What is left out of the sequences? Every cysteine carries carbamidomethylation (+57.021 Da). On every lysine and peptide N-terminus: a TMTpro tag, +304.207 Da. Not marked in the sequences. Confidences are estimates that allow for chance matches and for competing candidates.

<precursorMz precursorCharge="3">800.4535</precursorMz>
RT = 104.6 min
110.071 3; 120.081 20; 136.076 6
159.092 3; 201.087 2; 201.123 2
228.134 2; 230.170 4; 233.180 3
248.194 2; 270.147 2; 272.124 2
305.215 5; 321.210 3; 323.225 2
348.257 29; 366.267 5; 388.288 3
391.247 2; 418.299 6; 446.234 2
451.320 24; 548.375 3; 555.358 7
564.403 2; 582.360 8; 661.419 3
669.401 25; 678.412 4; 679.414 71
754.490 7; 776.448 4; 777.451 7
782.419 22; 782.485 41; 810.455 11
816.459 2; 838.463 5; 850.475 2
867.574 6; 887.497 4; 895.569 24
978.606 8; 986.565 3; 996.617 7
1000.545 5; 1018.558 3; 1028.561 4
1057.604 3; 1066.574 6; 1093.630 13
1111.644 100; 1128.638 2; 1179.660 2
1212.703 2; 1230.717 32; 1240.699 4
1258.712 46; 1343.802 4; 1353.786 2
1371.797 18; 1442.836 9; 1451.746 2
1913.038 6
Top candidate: IHNLITDFLAFMPMK
Estimated confidence: near certain
Monoisotopic mass: 2398.3402 Da; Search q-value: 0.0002; From protein: Nucleoporin 205 (Nup205, A0A8I5ZJ67); Position in protein: 433-447; Taxon: Rattus norvegicus; Precursor neutral mass: 2398.339 Da; Residues the ladder does not order: none
Peaks accounted for: {"110.07": "immonium H", "120.08": "immonium F", "228.13": "NL internal", "305.22": "whole tag", "418.30": "b(1)", "451.32": "y(1)", "555.36": "b(2)", "582.36": "y(2)", "669.40": "b(3)", "679.41": "y(3)", "754.49": "a(4)", "782.49": "b(4)", "810.46": "y(4)", "867.57": "a(5)", "895.57": "b(5)", "978.61": "b(6)-H2O", "996.62": "b(6)", "1028.56": "y(6)", "1093.63": "b(7)-H2O", "1111.64": "b(7)", "1230.72": "a(8)", "1240.70": "b(8)-H2O", "1258.71": "b(8)", "1343.80": "a(9)", "1353.79": "b(9)-H2O", "1371.80": "b(9)", "1442.84": "b(10)"}

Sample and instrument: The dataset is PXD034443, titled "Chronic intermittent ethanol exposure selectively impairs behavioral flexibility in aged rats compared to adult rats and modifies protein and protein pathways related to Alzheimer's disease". Origin (species): Rattus norvegicus. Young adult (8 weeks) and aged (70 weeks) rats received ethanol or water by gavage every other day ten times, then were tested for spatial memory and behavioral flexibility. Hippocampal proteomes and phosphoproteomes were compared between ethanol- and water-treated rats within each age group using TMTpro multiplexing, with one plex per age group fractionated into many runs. The sample: material: hippocampus; time: aged (70 weeks old at start); tmt mix: ethanol gavage and water gavage rats; fraction: 9. Digestion enzyme: trypsin. MS instrument: Q Exactive HF.